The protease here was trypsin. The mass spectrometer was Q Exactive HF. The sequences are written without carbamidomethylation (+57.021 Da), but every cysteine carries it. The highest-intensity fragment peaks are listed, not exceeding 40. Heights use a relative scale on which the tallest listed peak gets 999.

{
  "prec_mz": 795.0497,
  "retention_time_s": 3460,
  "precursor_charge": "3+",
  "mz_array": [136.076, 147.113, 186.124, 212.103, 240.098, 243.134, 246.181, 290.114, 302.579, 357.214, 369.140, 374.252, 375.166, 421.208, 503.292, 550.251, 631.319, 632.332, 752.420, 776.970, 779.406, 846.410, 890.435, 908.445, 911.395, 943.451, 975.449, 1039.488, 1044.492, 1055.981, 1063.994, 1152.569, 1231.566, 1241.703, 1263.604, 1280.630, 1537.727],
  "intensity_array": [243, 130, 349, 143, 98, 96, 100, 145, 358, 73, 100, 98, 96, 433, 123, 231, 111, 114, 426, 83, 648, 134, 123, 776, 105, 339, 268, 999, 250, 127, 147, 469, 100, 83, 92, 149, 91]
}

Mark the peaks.
y1 +K (147.11) | y3 +AR (374.25) | y4 +E (503.29) | y5 +E (632.33) | y6 +F (779.41) | y7 +E (908.45) | y8 +M (1039.49) | y9 +L (1152.57) | y10 +Q (1280.63) | y12 +EQ (1537.73) | y17²⁺ (1063.99) | b6 (631.32) | b8 +SQ (846.41) | b9 +E (975.45) | b11 +QQ (1231.57) | y7-H2O (890.44) | y10-NH3 (1263.60) | internal GK (186.12) | internal PN (212.10) | internal PNY (375.17) | Y immonium (136.08)

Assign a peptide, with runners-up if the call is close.
AGKPNYSQEQQLMEFEEARK, near certain, 99%

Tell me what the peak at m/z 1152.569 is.
Ion y9 is the peak at m/z 1152.569: the last 9 residues (LMEFEEARK), charge 1+.

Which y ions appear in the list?
y1, y3, y4, y5, y6, y7, y8, y9, y10, y12 and y17.

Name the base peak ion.
Assignment for m/z 1039.488: y8, i.e. the last 8 residues (MEFEEARK), charge 1+.

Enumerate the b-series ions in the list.
b6, b8, b9 and b11.